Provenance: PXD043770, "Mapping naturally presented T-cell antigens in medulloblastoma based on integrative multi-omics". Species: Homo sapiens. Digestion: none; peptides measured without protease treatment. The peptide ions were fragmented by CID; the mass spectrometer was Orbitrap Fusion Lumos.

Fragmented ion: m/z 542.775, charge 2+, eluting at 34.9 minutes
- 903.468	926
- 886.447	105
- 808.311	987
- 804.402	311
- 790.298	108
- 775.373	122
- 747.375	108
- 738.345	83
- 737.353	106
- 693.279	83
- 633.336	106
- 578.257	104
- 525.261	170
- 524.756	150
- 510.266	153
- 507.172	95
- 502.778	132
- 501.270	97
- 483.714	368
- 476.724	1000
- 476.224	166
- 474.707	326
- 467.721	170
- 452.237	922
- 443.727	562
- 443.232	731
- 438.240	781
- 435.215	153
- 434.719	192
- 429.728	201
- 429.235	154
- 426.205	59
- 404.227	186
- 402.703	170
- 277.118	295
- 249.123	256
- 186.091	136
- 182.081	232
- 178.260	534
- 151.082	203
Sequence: FGAKTQNGVY (confidence 99%)
PTMs: none
Calculated monoisotopic mass: 1083.5349 Da
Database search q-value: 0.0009
Taxon: Homo sapiens
Order not shown by the fragments: F1-K4, T5-Q6
Annotated peaks: y1 at 182.08 | b8++ at 402.70 | b4 at 404.23 | b9-H2O++ at 443.23 | b9-NH3++ at 443.73 | b9++ at 452.24 | b6 at 633.34 | b7 at 747.38 | b8 at 804.40 | b9-NH3 at 886.45 | b9 at 903.47